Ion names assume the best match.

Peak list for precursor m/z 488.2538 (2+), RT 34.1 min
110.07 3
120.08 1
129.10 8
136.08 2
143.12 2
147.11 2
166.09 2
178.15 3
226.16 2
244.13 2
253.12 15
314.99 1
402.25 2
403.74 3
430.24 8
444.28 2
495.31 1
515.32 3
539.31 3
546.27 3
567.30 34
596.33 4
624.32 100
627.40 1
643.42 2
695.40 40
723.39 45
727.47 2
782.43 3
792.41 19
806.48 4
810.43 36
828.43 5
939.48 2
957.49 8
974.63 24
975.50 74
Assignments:
166.09 y1
253.12 y2
546.27 y5
430.24 b4
567.30 b5
624.32 b6
723.39 b7
810.43 b8
792.41 b8-H2O
402.25 a4
539.31 a5
596.33 a6
695.40 a7
782.43 a8
975.50 p
244.13 int(GVS)
110.07 immonium H
120.08 immonium F
Plausible peptides:
  RSSVHGVSF 99%
Elemental formula: C42H66N14O13; Monoisotopic mass: 974.4934 Da; Mass error: -0.3 ppm; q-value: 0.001; Protein: Calmodulin-regulated spectrin-associated protein 2 (CAMSAP2, Q08AD1); Organism: Homo sapiens; Order taken from the database: R1-V4
Probably mixed in: GLYKAPLSK (2+), giving y1 147.11, y4 444.28, y5 515.32, y6 643.42, y7 806.48

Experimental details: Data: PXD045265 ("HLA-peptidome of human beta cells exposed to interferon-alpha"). The sample was obtained from Homo sapiens. Sample details: strain: ECN90 beta-cell line; material: pancreatic beta cells; treatment: interferon-alpha; fraction: odd HPLC fractions pool. The peptides were analyzed without enzymatic digestion. The peptides were measured on Q Exactive HF.